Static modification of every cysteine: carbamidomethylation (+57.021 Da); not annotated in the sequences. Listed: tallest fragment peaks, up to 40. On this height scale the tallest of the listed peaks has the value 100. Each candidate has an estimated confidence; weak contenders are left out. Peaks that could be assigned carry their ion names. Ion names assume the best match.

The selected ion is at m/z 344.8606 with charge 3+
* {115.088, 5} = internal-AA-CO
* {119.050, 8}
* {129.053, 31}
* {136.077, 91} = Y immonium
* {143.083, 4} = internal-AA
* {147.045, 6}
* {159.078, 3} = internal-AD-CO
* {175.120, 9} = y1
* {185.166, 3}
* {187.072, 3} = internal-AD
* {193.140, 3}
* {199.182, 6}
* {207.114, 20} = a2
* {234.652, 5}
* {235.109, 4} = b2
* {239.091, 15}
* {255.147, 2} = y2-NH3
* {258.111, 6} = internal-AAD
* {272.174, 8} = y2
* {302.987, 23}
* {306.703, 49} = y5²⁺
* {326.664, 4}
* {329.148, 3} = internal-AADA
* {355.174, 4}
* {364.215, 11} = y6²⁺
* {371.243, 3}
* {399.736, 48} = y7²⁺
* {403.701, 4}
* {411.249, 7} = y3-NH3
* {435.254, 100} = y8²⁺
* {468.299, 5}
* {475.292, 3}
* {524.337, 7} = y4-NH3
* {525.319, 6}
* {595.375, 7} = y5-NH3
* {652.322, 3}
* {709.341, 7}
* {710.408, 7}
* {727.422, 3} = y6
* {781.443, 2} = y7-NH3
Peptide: YAADAIRPR
Estimated confidence: 99%
Modifications: none
Chemical formula: C45H73N15O13
Share of listed intensity explained: 73%
Bonds covered: 6 of 8
Taxon: Homo sapiens
Measured neutral mass: 1031.560 Da
Residues the ladder does not order: A5-R7

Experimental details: This one is from Homo sapiens. Fragmentation was carried out by HCD.